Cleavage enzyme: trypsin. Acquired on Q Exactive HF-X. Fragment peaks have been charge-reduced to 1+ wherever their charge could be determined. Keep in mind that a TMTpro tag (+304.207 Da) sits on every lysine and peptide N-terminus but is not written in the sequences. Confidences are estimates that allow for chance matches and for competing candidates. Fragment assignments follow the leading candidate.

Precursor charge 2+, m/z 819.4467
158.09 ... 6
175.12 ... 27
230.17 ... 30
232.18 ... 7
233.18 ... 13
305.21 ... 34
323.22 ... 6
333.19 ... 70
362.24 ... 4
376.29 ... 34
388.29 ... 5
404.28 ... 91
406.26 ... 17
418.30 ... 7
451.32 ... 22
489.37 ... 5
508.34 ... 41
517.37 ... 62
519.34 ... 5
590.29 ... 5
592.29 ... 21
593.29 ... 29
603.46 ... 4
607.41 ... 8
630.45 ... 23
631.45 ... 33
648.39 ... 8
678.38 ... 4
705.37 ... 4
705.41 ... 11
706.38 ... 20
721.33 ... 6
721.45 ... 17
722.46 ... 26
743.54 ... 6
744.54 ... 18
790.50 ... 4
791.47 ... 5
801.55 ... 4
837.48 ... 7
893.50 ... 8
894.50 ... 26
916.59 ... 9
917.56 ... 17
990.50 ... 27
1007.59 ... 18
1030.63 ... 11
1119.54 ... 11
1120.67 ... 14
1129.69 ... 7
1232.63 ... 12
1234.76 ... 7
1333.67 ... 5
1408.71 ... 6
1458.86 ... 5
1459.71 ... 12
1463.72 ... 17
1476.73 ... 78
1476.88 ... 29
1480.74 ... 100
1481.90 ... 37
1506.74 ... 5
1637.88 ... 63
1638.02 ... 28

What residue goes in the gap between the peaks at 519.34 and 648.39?
The spacing of 129.05 matches glutamate (E), whose residue mass is 129.04.

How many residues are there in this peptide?
It contains 13 residues.

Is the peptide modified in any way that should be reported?
None.

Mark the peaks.
175.12 is y1, 333.19 is y3, 590.29 is y6, 721.33 is y7, 990.50 is y10, 1119.54 is y11, 1232.63 is y12, 406.26 is b1, 519.34 is b2, 648.39 is b3, 705.41 is b4, 917.56 is b6, 158.09 is y1-NH3, 1637.88 is p, 305.21 is intact tag

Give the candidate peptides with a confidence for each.
TIEGIVMAADSAR [0.99]

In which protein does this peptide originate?
Sarcalumenin (SRL, Q86TD4), residues 145 to 157.